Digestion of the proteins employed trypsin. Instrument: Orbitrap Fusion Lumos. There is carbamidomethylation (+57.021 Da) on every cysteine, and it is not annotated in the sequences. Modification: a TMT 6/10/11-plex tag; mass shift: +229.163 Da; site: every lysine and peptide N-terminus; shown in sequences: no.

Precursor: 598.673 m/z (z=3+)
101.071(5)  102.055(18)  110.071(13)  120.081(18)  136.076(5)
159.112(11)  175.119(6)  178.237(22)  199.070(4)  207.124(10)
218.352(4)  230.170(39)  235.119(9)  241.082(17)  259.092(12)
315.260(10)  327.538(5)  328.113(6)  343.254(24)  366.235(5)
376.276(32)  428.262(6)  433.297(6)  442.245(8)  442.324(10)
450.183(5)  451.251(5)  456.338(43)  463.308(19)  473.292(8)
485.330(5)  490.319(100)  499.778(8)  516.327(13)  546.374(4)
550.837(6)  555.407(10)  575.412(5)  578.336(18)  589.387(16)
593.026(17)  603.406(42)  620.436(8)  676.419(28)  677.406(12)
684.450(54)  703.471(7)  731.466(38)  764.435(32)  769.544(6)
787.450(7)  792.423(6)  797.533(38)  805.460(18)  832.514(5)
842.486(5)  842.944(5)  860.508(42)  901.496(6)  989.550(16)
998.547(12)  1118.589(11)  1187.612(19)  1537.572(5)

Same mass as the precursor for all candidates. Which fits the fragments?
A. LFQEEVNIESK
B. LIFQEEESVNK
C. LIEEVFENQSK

(B)

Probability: 99%
Fragment matches: 101.071 (Imm-Q); 102.055 (Imm-E); 120.081 (Imm-F); 230.170 (tag ion); 241.082 (int(EE-H2O)); 259.092 (int(EE)); 315.260 (a1+); 343.254 (b1+); 376.276 (y1+); 456.338 (b2+); 473.292 (y2-NH3+); 490.319 (y2+); 575.412 (a3+); 589.387 (y3+); 603.406 (b3+); 676.419 (y4+); 703.471 (a4+); 731.466 (b4+); 787.450 (y5-H2O+); 805.460 (y5+); 832.514 (a5+); 860.508 (b5+); 989.550 (b6+); 1118.589 (b7+); 1187.612 (b8-H2O+)